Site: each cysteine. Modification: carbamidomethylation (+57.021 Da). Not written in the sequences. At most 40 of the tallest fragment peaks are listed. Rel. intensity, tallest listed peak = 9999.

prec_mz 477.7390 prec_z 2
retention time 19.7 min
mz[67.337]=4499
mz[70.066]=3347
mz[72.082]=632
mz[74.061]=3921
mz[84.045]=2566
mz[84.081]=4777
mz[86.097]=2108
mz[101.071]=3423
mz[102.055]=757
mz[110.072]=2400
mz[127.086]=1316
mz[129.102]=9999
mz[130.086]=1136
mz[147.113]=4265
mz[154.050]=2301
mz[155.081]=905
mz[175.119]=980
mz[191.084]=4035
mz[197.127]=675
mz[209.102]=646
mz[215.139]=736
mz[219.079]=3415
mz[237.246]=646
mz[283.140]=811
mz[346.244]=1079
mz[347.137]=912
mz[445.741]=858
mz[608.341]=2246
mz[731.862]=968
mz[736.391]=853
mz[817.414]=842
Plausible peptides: {"M[Oxidation]AQFDAKK": "99%"}
Mods: oxidation on M1
Theoretical neutral mass: 953.4641 Da
Error: -0.6 ppm
Explained intensity: 61%
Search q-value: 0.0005
Taxon: Homo sapiens
Neutral mass: 953.463 Da
Assignments: 147.113 [y1]; 346.244 [y3]; 608.341 [y5]; 736.391 [y6]; 219.079 [b2]; 347.137 [b3]; 129.102 [y1-H2O]; 130.086 [y1-NH3]; 155.081 [b2-CH4SO]; 283.140 [b3-CH4SO]; 191.084 [a2]; 445.741 [p-CH4SO++]; 84.045 [Imm-Q-NH3]; 84.081 [Imm-K-NH3]; 101.071 [Imm-Q]

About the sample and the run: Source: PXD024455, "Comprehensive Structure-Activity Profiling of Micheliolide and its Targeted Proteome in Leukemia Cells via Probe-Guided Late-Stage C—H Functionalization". Sample organism: Homo sapiens. Recorded for this sample: strain: M9-ENL1; material: cell lysate; extract: neutravidin pull-down with biotinylated micheliolide probe. Peptides were produced with trypsin as the protease. Spectra were acquired by HCD fragmentation; the instrument was Q Exactive Plus.